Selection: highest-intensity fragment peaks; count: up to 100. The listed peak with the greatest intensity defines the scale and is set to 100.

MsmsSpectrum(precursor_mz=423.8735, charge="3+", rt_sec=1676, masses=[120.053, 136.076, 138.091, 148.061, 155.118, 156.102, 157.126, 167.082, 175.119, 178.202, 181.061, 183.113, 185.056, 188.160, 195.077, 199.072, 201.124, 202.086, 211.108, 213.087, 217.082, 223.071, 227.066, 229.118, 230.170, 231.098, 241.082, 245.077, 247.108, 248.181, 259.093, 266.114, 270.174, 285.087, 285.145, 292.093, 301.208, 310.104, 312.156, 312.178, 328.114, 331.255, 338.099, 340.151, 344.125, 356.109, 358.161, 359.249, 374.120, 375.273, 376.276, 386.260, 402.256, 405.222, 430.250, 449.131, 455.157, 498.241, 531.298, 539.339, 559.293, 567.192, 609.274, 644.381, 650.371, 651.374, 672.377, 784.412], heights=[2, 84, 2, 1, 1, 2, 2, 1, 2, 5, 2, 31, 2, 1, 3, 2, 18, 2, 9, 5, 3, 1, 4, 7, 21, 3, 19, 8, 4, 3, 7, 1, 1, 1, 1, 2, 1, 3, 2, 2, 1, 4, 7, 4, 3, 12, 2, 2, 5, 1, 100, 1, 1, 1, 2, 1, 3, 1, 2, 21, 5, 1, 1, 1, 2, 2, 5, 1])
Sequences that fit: {"EVEEDEYK(tmt)": "90%"}
Calculated monoisotopic mass: 1268.5975 Da
Error: +0.9 ppm
Intensity explained: 71%
Bonds covered: 4 of 7
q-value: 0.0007
Observed mass: 1268.599 Da
Peak annotations:
376.276,y1
136.076,imm(Y)
539.339,y2
230.170,tag ion
241.082,internal EE-H2O
201.124,a2
356.109,internal EED-H2O
211.108,b2-H2O
245.077,internal ED
229.118,b2
259.093,internal EE
374.120,internal EED
227.066,internal ED-H2O
340.151,b3-H2O
231.098,internal EE-CO
217.082,internal ED-CO
359.249,y1-NH3
358.161,b3
650.371,y3-H2O
270.174,y2^2+

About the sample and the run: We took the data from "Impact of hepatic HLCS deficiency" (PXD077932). This sample is of Mus musculus origin. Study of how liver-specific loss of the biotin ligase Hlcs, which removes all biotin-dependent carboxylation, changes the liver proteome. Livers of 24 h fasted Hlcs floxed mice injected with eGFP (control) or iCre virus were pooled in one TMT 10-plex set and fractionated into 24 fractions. Sample conditions: run type: fraction series; material: liver; genotype: Hlcs floxed; time: 24 h fasted; tmt mix: eGFP-injected control and iCre-injected Hlcs liver knockout; fraction: 8. Digest: trypsin. Instrument: Orbitrap Fusion Lumos; fragmentation: HCD.